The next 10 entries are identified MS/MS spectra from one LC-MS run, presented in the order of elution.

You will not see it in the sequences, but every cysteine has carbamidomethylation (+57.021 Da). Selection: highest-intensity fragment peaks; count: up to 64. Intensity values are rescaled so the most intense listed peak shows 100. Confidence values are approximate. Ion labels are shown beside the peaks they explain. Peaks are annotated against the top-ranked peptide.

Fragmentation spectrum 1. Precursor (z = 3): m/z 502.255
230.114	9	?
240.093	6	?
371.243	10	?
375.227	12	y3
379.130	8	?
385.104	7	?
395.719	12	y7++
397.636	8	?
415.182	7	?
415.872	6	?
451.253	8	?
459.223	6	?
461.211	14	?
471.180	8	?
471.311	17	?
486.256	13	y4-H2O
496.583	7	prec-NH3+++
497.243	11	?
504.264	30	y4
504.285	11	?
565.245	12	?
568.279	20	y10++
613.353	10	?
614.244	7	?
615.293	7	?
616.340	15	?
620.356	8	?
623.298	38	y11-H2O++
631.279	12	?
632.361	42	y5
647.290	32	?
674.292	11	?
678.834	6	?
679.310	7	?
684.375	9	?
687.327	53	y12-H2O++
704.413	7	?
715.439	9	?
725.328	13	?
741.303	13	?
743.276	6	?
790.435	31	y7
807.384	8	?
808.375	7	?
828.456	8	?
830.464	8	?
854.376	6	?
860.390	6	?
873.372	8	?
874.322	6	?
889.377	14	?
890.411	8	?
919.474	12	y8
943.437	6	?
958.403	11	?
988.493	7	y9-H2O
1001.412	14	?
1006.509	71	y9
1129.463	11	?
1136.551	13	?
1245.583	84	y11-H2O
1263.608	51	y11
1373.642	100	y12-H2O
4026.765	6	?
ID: LQQESESAKEEVK
Match confidence: confident, 99%

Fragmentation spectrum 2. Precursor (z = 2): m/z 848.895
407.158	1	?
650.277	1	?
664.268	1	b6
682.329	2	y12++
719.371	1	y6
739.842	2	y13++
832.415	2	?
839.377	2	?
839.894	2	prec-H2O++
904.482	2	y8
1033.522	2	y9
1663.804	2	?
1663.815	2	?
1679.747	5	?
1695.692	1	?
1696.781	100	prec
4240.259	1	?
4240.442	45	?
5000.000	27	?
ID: FADQSDEGKESSLQR
Match confidence: probable, 90%

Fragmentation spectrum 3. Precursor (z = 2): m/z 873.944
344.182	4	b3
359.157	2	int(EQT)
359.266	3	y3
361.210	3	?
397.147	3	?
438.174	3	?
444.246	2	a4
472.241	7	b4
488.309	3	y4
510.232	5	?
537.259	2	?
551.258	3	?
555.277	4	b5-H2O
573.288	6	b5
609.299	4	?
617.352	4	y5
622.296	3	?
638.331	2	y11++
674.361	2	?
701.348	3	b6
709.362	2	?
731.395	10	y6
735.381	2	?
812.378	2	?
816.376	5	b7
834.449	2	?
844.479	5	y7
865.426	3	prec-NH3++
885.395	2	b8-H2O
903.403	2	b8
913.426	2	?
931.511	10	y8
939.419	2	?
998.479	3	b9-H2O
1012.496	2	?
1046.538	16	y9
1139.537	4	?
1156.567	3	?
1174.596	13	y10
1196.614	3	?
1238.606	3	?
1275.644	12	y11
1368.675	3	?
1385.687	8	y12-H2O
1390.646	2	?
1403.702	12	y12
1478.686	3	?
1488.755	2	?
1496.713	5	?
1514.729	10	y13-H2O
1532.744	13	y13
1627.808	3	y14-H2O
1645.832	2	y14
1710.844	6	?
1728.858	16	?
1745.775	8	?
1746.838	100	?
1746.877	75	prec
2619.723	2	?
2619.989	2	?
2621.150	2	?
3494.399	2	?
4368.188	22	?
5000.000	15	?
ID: TLEQTQDSLNEELVK
Match confidence: confident, 99%
Probable second peptide in the scan: SGDHIVSIDDVYGGTGR [z=2] - b4 at 397.15, b5 at 510.23, b6 at 609.30, y7 at 709.36, y9 at 939.42, y11 at 1139.54, y12 at 1238.61, y14 at 1488.76

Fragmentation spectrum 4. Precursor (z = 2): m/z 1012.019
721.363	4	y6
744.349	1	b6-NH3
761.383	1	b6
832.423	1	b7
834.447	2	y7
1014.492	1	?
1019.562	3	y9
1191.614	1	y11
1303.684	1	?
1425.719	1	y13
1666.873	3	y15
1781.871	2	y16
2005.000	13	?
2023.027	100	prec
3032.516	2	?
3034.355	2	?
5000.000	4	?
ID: QLDLQYAGDGKLPAYNTR
Match confidence: probable, 90%

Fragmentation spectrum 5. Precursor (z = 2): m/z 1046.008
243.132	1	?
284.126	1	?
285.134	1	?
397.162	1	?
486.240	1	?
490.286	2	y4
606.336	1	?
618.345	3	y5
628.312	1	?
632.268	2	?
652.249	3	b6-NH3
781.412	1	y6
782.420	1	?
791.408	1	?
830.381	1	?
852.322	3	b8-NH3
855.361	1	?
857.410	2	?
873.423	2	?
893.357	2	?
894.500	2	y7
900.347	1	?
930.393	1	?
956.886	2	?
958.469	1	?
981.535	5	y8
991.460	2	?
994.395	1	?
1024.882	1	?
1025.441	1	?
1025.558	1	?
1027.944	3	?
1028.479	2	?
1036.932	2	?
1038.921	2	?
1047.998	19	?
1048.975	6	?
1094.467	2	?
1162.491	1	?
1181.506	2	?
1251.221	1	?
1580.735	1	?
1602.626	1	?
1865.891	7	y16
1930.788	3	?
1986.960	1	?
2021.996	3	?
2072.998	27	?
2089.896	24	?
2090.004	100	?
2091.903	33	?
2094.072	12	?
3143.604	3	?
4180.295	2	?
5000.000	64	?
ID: QPGPECAEQLSIYQETLK
Match confidence: probable, 90%

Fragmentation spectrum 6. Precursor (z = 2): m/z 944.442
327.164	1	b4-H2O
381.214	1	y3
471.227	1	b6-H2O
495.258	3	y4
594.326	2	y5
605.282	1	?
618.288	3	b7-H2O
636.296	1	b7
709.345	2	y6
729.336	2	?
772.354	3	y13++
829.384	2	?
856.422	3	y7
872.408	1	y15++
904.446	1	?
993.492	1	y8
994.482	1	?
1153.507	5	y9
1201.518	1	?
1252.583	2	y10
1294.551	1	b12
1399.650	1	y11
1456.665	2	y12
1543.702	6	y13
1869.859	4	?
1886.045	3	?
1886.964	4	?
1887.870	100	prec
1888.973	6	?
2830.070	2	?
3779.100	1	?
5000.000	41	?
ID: SGSISGFVCHFDVNFSK
Match confidence: confident, 99%

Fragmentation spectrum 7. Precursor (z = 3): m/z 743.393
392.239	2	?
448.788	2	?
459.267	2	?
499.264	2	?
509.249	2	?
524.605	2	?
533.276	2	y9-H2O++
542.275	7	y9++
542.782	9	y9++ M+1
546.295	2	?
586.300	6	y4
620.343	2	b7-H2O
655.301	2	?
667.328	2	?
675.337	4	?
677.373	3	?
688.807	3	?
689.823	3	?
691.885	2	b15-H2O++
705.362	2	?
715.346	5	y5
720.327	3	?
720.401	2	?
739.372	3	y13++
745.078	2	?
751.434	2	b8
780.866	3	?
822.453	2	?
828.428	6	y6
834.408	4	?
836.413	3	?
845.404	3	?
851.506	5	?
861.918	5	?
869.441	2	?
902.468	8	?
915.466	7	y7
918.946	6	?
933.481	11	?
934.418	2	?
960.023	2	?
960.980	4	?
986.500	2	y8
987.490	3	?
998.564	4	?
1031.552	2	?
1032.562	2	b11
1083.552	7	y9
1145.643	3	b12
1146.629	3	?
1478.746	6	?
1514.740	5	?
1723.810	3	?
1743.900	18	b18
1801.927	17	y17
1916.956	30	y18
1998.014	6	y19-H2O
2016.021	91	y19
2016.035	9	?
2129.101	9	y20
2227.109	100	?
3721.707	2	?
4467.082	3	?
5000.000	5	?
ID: VIVDGPGIHSGIPASLETYFR
Match confidence: confident, 99%

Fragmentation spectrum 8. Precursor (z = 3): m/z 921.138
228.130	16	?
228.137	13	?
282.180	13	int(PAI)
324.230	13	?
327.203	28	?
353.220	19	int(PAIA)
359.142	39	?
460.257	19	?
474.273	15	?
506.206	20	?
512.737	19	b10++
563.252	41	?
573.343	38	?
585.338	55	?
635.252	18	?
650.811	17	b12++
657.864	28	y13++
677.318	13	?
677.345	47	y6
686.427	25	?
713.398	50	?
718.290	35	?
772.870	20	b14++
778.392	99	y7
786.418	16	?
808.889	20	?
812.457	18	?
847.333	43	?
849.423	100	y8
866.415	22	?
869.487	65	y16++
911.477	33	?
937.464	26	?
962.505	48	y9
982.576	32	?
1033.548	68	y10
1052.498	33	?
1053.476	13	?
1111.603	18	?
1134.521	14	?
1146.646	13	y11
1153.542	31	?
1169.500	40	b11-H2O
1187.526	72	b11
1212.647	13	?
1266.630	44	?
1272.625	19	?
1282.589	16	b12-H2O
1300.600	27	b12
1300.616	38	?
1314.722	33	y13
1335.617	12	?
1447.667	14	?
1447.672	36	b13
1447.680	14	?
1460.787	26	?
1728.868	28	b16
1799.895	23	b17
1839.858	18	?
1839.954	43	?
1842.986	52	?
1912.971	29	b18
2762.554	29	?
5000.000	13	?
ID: TFHPGQGNNAYIFPAIALATIACSAR
Match confidence: probable, 90%

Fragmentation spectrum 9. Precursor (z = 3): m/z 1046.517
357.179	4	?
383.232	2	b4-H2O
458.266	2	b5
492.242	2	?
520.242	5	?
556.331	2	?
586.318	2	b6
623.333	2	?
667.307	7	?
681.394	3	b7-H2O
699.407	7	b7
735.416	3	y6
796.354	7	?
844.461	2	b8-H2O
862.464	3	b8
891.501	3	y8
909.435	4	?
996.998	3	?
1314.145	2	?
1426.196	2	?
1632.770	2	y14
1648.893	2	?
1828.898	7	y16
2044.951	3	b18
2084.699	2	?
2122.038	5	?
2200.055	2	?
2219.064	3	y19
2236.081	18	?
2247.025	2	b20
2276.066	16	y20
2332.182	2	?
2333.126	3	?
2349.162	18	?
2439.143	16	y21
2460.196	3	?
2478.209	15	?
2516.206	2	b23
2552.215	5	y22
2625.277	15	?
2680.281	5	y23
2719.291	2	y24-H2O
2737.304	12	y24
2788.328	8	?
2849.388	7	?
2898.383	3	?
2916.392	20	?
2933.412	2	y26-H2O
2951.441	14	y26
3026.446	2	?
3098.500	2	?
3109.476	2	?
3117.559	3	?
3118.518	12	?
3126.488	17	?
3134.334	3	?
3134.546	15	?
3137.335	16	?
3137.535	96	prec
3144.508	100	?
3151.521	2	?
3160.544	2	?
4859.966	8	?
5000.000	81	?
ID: SVTIGQLYGQFDPVSHEWSDGVLAVNYR
Match confidence: probable, 90%

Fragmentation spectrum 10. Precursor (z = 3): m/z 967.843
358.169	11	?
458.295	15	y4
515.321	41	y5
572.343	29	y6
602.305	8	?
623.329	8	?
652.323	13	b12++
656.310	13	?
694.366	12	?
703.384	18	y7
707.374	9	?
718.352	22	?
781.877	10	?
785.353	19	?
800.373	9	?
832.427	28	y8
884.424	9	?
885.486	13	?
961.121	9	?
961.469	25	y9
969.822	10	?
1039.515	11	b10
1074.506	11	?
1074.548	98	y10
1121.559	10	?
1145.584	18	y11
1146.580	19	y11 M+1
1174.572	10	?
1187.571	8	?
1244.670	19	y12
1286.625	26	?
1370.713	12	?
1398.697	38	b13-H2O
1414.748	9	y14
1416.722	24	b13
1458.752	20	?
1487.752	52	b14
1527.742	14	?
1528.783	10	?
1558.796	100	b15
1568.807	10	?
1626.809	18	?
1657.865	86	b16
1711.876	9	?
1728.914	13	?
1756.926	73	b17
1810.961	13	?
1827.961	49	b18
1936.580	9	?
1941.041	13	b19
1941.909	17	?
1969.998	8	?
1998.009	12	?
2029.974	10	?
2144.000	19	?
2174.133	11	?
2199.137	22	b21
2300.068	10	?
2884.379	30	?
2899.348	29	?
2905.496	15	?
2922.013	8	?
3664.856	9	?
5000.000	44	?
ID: AHPGLTYADLYTLAAVVAIEEMGGPTIK
Match confidence: confident, 99%

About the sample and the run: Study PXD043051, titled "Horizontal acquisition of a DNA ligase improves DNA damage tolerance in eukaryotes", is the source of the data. The sample was prepared from Adineta vaga. Conditions of this sample: material: whole animal soluble protein extract. The digest was prepared with trypsin. Mass spectrometer: timsTOF Pro.